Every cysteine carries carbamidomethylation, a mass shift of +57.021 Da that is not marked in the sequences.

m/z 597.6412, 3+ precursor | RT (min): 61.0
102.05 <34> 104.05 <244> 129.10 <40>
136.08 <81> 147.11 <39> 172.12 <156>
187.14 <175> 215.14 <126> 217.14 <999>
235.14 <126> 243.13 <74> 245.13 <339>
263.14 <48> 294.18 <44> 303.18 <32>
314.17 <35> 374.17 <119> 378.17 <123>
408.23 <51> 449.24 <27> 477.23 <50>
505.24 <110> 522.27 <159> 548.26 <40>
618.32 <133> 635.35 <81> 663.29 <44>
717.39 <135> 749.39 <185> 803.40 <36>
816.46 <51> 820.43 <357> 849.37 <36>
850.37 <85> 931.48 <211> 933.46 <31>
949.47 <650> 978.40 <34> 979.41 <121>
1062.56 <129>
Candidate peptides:
  SDSTALVKLEGVDTAER | tentative, 60%
Precursor neutral mass: 1789.902 Da
Explained peaks: imm(E) 102.05
Likely interfering peptide: VYDVVISDGAR, 2+, precursor 597.31. Ions: b2 263.14; y3 303.18; b3 378.17; b4 477.23; y5 505.24; y6 618.32; y7 717.39; y8 816.46

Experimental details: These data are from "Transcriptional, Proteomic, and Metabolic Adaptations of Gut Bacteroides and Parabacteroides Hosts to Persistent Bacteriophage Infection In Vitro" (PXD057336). Digestion was done with trypsin. The instrument in this experiment was Orbitrap Exploris 480; ions were fragmented by HCD.